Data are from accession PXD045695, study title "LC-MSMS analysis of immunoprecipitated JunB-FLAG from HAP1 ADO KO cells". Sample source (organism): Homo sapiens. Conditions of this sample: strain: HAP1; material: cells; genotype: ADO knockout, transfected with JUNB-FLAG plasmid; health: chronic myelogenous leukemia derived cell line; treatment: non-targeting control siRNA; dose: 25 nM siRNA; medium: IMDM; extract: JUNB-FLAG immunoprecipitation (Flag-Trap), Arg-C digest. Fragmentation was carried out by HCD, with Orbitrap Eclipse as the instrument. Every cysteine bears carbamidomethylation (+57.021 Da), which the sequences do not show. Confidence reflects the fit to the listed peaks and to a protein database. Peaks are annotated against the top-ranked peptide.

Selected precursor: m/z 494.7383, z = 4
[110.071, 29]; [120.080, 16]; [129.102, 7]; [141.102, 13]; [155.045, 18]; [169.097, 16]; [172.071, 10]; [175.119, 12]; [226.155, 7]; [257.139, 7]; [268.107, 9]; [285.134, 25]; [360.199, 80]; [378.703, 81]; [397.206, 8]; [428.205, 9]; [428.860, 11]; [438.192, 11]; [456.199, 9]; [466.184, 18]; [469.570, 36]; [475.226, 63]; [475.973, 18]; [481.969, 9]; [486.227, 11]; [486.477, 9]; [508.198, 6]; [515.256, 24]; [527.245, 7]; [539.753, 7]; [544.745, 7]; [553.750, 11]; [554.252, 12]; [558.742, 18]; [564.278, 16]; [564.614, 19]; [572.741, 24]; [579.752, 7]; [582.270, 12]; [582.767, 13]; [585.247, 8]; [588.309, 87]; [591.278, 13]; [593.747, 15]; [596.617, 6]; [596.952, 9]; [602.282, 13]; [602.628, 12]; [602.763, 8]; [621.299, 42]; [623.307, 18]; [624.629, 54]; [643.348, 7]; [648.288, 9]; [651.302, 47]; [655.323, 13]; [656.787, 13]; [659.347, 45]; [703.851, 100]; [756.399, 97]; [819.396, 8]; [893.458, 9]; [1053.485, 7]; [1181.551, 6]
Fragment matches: 110.071 = H immonium, 120.080 = F immonium, 141.102 = int. PA-CO, 155.045 = b2-NH3, 169.097 = int. PA, 172.071 = b2, 175.119 = y1, 226.155 = int. PK, 257.139 = int. FH-CO, 268.107 = b3-H2O, 285.134 = int. FH, 360.199 = y3, 378.703 = y7++, 397.206 = int. PALD, 456.199 = int. GNFH, 466.184 = int. CHPA, 469.570 = y12+++, 475.226 = y4, 515.256 = y13+++, 527.245 = y9++, 554.252 = int. KQCH, 564.278 = y14+++, 564.614 = y14+++ 13C, 582.270 = y10-H2O++, 582.767 = y10-NH3++, 588.309 = y5, 591.278 = y10++, 621.299 = y16+++, 651.302 = int. PKQCH, 655.323 = y11++, 659.347 = y6, 703.851 = y12++, 756.399 = y7, 893.458 = y8, 1053.485 = y9, 1181.551 = y10
Best match: NGNFHPKQCHPALDGQR
Est. probability: 99%
Formula: C83H126N30O25S; Monoisotopic mass: 1974.9231 Da; Share of listed intensity explained: 75%; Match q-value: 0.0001; Protein: Insulin-like growth factor-binding protein 4 (IGFBP4, P22692); Protein's organism: Homo sapiens